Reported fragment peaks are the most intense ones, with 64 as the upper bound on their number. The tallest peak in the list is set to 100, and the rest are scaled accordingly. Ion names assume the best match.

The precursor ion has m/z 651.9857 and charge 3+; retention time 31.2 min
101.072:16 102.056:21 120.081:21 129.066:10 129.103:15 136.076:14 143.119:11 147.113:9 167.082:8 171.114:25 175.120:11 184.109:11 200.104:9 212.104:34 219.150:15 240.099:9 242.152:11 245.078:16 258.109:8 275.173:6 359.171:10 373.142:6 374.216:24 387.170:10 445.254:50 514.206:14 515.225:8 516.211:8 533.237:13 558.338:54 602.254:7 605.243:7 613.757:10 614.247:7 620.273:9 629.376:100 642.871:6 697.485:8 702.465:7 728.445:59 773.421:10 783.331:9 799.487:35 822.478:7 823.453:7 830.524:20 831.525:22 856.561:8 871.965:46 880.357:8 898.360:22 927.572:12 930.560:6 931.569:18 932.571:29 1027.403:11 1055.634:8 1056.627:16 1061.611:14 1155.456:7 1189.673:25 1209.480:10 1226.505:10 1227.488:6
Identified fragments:
175.12  y1 +R
374.22  y3 +AQ
445.25  y4 +A
558.34  y5 +L
629.38  y6 +A
728.45  y7 +V
799.49  y8 +A
200.10  b2 +QA
533.24  b5 +GFE
620.27  b6 +S
783.33  b7 +Y
898.36  b8 +D
1027.40  b9 +E
1155.46  b10 +Q
1226.51  b11 +A
240.10  b3-NH3
387.17  b4-NH3
515.23  b5-H2O
516.21  b5-NH3
602.25  b6-H2O
880.36  b8-H2O
1209.48  b11-NH3
101.07  a1
129.07  int AG
143.12  int AV-CO
171.11  int AV
242.15  int AVA
245.08  int DE
258.11  int EQ
102.06  imm E
120.08  imm F
136.08  imm Y
Candidate: QAGFESYDEQAVALAAQR
Confidence in the match: confident, 99%
Error: +6.4 ppm; Cleavages seen: 13 of 17; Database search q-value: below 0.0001; Protein: Phosphoenolpyruvate synthase (C3Y92_12885, A0A4P6HLI7); Observed mass: 1952.935 Da; Residues whose order the peaks leave open: Q1-A2, G3-E5, A16-Q17

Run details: The protease used was trypsin. Recorded with HCD fragmentation (instrument: Orbitrap Exploris 480).